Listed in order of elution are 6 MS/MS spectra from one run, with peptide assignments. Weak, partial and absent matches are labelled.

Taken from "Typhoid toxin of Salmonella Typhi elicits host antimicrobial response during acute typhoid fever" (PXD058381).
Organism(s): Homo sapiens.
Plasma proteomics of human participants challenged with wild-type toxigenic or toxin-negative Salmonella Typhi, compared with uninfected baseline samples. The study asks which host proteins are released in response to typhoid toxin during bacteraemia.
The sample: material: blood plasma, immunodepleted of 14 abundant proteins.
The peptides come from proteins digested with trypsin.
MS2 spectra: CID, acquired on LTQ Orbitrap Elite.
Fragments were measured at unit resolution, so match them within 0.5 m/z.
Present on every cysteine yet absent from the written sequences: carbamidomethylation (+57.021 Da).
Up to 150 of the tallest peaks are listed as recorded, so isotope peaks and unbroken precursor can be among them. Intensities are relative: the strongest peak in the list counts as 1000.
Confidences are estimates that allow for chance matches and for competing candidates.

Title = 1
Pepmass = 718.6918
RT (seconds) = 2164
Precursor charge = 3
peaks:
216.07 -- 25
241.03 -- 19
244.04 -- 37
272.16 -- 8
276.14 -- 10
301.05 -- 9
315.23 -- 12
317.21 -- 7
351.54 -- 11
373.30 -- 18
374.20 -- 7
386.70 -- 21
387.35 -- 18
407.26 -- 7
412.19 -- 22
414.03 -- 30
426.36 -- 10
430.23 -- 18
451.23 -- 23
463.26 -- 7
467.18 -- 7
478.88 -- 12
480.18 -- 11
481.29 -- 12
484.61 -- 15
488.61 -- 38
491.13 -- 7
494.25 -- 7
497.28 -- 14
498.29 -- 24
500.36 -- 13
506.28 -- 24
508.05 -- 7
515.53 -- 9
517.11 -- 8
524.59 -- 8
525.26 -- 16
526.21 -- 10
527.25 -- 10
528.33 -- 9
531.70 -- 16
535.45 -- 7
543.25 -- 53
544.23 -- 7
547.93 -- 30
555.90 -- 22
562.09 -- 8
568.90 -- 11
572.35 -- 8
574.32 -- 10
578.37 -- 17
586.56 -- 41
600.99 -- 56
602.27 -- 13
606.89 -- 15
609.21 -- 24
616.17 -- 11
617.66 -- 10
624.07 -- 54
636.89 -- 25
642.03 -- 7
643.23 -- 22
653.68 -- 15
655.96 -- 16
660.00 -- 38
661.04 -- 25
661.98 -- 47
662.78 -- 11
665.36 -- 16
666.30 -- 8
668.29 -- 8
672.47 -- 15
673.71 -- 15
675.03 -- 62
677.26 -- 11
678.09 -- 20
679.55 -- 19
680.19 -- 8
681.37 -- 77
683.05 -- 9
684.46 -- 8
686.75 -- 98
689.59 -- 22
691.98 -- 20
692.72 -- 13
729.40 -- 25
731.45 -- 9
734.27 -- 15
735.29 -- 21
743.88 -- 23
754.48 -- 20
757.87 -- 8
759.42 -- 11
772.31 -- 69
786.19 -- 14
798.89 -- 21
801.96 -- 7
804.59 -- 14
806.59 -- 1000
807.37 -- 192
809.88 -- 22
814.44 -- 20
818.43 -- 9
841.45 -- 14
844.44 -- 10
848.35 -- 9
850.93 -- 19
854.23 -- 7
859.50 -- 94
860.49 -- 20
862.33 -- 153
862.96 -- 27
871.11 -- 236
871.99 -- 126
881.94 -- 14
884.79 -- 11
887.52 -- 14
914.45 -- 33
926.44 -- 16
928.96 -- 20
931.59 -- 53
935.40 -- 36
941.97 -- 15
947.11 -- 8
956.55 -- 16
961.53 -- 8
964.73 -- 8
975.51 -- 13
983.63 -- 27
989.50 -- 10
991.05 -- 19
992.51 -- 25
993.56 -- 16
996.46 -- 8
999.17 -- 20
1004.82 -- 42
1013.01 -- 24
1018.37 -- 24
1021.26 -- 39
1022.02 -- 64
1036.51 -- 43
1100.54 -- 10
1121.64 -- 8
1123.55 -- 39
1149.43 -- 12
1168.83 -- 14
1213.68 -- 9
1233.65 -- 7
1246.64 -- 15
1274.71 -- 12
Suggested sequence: LGNQ[Deamidated]EPGGQTALKSPPGVCSR - tentative, 50% / LGN[Deamidated]QEPGGQTALKSPPGVCSR - tentative, 50%
Too few site-determining ions to place the modification firmly.
Protein match: Alpha-2-antiplasmin (SERPINF2, P08697)
Position in protein: 52-72
Labelled peaks (top candidate):
- y2-H2O, 244.04
- b4, 414.03
- b5, 543.25
- b5 isotope, 544.23
- y11++, 586.56
- y12++, 636.89
- y14++, 729.40
- y7, 772.31
- y16++, 806.59
- y8, 859.50
- y8 isotope, 860.49
- y17-H2O++ or y17-NH3++, 862.33
- y17++, 871.11
- y18++, 935.40
- y19++, 992.51
- y20++, 1021.26

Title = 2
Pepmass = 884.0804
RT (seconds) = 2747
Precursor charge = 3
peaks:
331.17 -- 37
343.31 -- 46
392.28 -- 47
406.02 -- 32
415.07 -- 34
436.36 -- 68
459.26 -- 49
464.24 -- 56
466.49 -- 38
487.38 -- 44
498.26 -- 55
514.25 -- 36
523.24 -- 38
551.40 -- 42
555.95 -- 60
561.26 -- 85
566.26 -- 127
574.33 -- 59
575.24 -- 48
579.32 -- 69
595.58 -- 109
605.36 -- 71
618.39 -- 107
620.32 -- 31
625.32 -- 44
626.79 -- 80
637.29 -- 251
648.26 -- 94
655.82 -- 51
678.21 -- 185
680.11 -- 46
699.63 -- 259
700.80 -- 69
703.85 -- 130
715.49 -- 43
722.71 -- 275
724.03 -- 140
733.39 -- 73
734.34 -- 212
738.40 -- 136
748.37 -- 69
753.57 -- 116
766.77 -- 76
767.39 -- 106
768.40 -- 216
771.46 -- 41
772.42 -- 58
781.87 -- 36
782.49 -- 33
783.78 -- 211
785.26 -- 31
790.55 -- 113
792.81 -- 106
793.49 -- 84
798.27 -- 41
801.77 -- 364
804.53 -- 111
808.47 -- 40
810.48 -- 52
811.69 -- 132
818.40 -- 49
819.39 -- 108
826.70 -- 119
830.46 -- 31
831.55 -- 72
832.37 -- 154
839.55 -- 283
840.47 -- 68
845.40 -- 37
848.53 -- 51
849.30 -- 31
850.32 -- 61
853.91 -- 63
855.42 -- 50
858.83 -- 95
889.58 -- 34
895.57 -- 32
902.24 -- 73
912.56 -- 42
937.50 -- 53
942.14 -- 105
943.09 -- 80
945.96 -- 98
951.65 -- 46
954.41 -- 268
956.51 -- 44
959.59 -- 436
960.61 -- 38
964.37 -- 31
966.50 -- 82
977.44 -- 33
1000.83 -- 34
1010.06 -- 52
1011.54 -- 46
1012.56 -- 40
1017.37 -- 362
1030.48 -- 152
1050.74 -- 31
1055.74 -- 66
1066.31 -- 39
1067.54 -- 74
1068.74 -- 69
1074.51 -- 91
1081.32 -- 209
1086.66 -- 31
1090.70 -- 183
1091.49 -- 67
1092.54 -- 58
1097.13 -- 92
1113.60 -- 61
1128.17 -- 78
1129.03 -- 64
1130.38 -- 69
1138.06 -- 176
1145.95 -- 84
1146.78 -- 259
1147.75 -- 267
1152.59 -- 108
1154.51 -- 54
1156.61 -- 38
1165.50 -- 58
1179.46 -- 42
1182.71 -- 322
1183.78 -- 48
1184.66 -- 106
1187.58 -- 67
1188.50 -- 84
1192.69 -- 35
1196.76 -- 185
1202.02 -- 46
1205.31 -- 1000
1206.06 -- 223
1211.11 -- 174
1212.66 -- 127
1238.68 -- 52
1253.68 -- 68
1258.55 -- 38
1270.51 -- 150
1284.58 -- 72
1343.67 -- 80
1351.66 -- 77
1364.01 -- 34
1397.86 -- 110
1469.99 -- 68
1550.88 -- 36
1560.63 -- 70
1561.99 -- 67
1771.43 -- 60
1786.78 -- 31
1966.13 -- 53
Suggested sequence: LKTQFN[Deamidated]NNEYSQDLDAYNTKDK - good, 90% / LKTQFNN[Deamidated]NEYSQDLDAYNTKDK - speculative, 5%
Too few site-determining ions to place the modification firmly.
Precursor error: -0.0 ppm
Matched intensity: 29%
Protein match: Apolipoprotein B-100 (APOB, P04114)
Position in protein: 1983-2004
Labelled peaks (top candidate):
- b3, 343.31
- y5, 605.36
- b5, 618.39
- y12++, 699.63
- b6-H2O, 715.49
- b6, 733.39
- y6, 768.40
- b13++, 792.81
- b7-NH3, 830.46
- y7, 839.55
- y7 isotope, 840.47
- b16++, 942.14
- y8, 954.41
- y16++, 959.59
- y17++, 1017.37
- y9, 1067.54
- b9 or y18++, 1090.70
- y10, 1182.71
- y10 isotope, 1183.78
- y20++, 1205.31
- b10, 1253.68
- y12, 1397.86

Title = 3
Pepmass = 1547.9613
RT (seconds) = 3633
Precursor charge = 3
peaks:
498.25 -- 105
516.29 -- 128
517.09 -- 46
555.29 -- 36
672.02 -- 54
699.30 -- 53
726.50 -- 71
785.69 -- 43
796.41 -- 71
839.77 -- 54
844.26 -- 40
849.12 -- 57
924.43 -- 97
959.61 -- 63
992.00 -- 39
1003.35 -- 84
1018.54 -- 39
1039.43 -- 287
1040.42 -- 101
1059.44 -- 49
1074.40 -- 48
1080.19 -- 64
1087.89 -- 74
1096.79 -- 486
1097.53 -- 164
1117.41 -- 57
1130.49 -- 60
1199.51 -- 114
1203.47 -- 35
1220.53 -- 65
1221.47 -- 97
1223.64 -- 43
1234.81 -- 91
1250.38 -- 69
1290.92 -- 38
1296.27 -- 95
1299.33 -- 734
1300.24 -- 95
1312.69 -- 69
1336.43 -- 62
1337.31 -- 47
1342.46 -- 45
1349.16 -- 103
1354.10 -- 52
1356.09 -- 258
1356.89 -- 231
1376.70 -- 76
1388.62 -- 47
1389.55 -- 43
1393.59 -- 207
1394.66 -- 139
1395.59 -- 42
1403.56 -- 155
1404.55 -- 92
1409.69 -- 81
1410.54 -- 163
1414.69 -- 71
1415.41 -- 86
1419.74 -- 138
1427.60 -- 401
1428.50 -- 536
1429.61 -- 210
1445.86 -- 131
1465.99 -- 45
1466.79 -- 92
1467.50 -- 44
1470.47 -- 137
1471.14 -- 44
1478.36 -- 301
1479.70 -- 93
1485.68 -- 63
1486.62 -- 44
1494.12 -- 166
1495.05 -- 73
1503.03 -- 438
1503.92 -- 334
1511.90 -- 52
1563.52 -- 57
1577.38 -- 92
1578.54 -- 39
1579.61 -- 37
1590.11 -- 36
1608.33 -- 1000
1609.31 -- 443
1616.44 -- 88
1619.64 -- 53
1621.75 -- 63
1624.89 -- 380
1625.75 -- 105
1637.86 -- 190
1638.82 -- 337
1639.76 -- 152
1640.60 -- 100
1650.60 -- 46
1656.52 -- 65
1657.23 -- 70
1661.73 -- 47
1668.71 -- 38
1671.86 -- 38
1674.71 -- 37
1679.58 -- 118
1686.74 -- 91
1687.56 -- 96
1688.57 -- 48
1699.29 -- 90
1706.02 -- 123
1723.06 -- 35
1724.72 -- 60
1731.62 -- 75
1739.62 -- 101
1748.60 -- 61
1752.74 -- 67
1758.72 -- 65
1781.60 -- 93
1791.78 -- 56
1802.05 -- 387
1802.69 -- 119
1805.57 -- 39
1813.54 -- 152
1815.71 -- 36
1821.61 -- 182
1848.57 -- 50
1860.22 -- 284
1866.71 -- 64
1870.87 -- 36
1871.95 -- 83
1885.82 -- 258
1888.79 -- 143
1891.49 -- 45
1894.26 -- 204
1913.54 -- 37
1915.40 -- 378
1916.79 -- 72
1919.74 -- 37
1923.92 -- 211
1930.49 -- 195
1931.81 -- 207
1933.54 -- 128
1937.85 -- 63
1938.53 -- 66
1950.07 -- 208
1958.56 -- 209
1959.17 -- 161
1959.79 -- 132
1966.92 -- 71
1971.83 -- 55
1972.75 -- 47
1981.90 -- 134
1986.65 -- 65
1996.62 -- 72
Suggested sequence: HLVCNGDQDCLDGSDEDDCEDVRAIDEDCSQ[Deamidated]YEPIPGSQK - tentative, 45%
Labelled peaks:
- y5-H2O, 498.25
- y5, 516.29
- y5 isotope, 517.09
- y7, 726.50
- b7, 796.41
- b8, 924.43
- y9, 1018.54
- b9, 1039.43
- b9 isotope, 1040.42
- b10, 1199.51
- y11, 1234.81
- y22++, 1299.33
- b11, 1312.69
- b24++, 1388.62
- b12-NH3, 1410.54
- b12, 1427.60
- y25++, 1478.36
- b26++, 1503.03
- y28++, 1608.33
- b28++, 1624.89
- y14, 1638.82
- y14 isotope, 1639.76
- b15-H2O, 1668.71
- b15, 1686.74
- b15 isotope, 1687.56
- y31++, 1802.05
- b16, 1815.71
- y32++, 1860.22
- y16, 1866.71
- b32++, 1894.26
- y33++, 1923.92
- y17, 1937.85
- b33++, 1959.17

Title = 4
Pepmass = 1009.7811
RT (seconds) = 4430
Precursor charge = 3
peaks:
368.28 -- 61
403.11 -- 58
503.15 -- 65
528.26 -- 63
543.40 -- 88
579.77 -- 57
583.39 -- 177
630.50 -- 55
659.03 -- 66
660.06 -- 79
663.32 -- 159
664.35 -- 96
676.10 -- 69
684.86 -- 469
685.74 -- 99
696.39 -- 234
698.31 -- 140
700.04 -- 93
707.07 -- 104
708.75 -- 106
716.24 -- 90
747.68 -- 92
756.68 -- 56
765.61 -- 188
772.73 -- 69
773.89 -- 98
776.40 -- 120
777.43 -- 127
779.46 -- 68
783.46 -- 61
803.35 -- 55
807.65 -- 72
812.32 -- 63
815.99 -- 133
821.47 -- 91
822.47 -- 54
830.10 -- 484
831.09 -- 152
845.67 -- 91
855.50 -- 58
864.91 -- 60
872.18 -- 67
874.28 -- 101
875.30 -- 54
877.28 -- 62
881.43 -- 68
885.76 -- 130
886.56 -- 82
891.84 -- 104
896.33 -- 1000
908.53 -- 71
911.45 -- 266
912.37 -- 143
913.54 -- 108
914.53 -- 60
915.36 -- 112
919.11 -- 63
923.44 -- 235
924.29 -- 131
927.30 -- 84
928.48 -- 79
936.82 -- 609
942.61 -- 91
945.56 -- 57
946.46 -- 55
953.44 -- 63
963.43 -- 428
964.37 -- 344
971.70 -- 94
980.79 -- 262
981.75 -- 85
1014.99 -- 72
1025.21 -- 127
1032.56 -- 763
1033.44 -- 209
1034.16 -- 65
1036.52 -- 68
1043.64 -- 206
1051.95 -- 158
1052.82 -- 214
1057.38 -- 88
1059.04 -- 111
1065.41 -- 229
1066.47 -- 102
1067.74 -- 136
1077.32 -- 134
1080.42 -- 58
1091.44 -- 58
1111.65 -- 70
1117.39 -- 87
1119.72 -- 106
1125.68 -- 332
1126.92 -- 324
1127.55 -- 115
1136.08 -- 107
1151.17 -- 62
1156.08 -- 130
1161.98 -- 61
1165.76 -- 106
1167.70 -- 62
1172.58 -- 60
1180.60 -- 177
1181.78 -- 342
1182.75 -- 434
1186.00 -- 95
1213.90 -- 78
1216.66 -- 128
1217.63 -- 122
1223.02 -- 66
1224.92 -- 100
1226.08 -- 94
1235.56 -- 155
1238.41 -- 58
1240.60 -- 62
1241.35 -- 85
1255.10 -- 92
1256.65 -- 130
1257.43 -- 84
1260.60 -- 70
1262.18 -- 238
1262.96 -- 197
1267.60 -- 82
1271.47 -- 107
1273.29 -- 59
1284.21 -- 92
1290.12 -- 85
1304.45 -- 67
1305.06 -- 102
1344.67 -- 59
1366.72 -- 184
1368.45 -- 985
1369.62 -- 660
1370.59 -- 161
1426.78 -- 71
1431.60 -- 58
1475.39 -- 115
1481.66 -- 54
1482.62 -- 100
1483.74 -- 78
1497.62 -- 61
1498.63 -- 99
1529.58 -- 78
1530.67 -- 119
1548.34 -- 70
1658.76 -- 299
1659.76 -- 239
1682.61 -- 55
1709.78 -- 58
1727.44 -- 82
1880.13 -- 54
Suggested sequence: CEQGKWSSPPVCLEPCTVNVDYMNR selected as M+1 - firm, 98%
Matched intensity: 27%
Protein match: Coagulation factor XIII B chain (F13B, P05160)
Position in protein: 439-463
Labelled peaks:
- y4, 583.39
- y11++, 684.86
- y5, 698.31
- b12-H2O++, 700.04
- b12++, 708.75
- b13++, 765.61
- y6-H2O, 779.46
- b14++, 830.10
- y14++, 885.76
- y7, 911.45
- y7 isotope, 912.37
- b8, 963.43
- y17++, 1032.56
- y9, 1111.65
- y19++, 1119.72
- b20-H2O++, 1156.08
- b11, 1256.65
- y10, 1271.47
- y22++, 1305.06
- y11, 1368.45
- b24++, 1426.78
- y12, 1497.62
- b13, 1529.58
- b14, 1658.76
- b14 isotope, 1659.76

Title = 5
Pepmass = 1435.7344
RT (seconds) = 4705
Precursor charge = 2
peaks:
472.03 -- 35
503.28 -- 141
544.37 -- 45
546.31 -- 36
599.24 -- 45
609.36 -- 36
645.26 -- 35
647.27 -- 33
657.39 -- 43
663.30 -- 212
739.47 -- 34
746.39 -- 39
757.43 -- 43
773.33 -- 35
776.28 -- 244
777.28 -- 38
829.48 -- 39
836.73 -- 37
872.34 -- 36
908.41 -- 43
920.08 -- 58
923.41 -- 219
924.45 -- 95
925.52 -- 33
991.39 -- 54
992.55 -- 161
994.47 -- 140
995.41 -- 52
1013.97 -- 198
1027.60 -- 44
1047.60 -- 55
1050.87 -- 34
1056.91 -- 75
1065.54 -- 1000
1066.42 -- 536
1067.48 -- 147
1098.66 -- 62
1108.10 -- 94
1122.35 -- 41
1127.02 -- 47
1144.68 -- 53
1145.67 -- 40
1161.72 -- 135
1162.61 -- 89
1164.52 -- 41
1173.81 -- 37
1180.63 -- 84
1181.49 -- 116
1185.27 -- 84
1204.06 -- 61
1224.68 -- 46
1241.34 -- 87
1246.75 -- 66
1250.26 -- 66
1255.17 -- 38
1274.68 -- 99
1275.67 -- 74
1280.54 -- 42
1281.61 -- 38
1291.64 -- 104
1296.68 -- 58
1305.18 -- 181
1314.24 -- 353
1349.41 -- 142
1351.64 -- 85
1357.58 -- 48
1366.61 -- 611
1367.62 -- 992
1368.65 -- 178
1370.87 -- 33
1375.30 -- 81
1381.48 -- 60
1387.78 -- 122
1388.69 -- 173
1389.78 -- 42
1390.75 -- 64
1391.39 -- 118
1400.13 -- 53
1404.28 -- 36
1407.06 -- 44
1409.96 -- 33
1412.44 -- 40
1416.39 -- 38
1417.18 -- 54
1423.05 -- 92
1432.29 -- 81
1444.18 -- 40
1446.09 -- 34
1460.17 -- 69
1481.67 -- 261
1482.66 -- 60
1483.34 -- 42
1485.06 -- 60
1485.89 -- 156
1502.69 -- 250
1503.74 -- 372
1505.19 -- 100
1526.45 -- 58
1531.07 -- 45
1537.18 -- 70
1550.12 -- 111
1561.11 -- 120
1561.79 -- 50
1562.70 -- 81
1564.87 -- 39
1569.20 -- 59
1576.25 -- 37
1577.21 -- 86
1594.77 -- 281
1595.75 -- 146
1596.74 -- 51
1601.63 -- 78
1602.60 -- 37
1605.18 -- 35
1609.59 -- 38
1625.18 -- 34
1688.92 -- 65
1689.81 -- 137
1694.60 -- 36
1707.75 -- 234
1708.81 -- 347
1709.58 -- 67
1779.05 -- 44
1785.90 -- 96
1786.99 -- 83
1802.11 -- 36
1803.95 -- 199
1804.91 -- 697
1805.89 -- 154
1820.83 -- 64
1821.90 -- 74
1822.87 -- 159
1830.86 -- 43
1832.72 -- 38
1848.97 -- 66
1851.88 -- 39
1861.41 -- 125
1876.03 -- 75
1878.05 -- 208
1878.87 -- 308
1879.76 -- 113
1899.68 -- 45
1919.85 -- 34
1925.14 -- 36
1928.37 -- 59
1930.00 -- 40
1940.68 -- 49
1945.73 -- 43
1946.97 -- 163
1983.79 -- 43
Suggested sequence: LEKEVGTPHGIILDSVDAAFICPGSSR selected as M+2 - firm, 99%
Matched intensity: 40%
Protein match: Hemopexin (HPX, P02790)
Position in protein: 345-371
Labelled peaks:
- y5, 503.28
- b5, 599.24
- y6-H2O, 645.26
- y6, 663.30
- b7-H2O, 739.47
- b7, 757.43
- y7, 776.28
- y7 isotope, 777.28
- y8, 923.41
- y8 isotope, 924.45
- y9, 994.47
- y9 isotope, 995.41
- y10, 1065.54
- y10 isotope, 1066.42
- b11-NH3, 1144.68
- b11-NH3 isotope, 1145.67
- b11, 1161.72
- b11 isotope, 1162.61
- y11, 1180.63
- y23++, 1185.27
- a12, 1246.75
- b12, 1274.68
- b12 isotope, 1275.67
- y13, 1366.61
- b13, 1387.78
- y14, 1481.67
- y14 isotope, 1482.66
- b14-NH3, 1485.89
- b14, 1502.69
- y15, 1594.77
- y15 isotope, 1595.75
- b16, 1688.92
- y16-H2O, 1689.81
- y16, 1707.75
- b17-H2O, 1785.90
- b17-H2O isotope, 1786.99
- b17, 1803.95
- y17, 1820.83
- y17 isotope, 1821.90
- y18, 1878.05

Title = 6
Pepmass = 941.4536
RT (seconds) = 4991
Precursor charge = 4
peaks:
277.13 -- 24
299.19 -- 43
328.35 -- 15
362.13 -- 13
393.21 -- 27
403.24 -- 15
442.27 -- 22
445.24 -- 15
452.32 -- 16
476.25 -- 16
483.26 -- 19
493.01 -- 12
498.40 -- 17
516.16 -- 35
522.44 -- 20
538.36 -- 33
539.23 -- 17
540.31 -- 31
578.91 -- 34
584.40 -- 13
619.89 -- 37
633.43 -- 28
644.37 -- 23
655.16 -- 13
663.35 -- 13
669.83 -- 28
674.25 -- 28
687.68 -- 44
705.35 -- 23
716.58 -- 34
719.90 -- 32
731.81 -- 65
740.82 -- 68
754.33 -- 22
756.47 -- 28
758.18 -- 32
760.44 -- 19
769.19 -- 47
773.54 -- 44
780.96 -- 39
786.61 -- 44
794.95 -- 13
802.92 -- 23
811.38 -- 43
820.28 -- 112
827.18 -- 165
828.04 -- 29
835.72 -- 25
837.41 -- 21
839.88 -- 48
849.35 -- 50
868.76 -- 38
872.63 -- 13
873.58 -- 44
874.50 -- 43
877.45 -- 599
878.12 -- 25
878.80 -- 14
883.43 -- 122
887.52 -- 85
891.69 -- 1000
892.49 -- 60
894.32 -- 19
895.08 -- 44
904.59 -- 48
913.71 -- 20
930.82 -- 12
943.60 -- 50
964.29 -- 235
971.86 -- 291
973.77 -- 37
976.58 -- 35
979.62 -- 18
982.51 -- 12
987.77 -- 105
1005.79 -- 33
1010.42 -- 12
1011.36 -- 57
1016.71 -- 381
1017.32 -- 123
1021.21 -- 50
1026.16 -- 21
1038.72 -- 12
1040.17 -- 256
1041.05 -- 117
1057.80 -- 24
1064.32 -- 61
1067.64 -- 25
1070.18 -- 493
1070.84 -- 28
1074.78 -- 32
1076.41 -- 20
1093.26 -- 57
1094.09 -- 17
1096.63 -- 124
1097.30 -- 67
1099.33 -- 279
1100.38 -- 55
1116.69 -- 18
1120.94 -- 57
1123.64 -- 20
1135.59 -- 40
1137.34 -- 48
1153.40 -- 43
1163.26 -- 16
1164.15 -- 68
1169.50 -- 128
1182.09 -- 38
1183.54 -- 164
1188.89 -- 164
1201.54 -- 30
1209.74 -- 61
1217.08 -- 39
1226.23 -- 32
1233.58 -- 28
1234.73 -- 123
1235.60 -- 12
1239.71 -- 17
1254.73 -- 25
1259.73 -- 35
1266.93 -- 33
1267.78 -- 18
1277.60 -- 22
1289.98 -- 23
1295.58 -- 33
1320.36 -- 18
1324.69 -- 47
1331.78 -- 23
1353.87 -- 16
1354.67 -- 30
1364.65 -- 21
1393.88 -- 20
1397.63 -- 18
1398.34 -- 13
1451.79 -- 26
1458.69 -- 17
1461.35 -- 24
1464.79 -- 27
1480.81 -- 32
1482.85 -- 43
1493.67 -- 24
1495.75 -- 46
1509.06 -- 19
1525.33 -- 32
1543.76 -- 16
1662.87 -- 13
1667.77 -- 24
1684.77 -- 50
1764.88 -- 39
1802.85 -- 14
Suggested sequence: no peptide assigned